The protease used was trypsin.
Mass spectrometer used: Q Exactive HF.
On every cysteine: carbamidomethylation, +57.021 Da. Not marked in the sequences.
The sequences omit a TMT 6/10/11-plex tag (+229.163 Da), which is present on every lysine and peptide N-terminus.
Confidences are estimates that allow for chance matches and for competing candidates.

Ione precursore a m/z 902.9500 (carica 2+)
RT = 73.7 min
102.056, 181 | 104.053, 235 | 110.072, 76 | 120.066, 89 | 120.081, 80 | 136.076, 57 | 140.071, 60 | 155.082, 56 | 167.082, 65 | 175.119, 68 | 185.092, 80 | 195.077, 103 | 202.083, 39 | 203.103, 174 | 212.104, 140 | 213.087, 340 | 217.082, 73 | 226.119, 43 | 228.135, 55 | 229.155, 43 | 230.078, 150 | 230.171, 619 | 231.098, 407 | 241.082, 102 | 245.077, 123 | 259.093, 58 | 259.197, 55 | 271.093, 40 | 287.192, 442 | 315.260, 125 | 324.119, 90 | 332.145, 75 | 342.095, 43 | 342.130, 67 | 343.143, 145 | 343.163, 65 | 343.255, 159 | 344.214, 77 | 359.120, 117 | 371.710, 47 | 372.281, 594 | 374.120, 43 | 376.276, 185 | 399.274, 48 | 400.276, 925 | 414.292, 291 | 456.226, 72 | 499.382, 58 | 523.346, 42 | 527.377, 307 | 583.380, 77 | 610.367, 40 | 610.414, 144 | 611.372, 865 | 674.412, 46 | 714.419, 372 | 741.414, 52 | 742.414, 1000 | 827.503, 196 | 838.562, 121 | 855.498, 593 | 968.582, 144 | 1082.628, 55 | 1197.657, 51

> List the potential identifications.
GIPNMLLNDEETET, 99%

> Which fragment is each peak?
y1-H2O 102.056 | M immonium 104.053 | y1 120.066 | ND-CO internal 202.083 | PN internal 212.104 | DE-CO internal 217.082 | LN internal 228.135 | ND internal 230.078 | tag ion 230.171 | y2-H2O 231.098 | EE-H2O internal 241.082 | DE internal 245.077 | EE internal 259.093 | a1 259.197 | b1 287.192 | y3-H2O 332.145 | PNM internal 343.143 | LND internal 343.163 | NDE internal 359.120 | a2 372.281 | DEE internal 374.120 | b2 400.276 | IPNM internal 456.226 | a4 583.380 | b4 611.372 | a5 714.419 | b5 742.414 | a6 827.503 | b6 855.498 | b7 968.582 | b8 1082.628 | b9 1197.657

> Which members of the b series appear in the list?
b1, b2, b4, b5, b6, b7, b8 and b9.

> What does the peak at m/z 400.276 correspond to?
The peak at m/z 400.276 is b2: the first 2 residues (GI), charge 1+.

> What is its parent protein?
Multifunctional methyltransferase subunit TRM112-like protein (Trmt112, Q9DCG9), residues 112 to 125.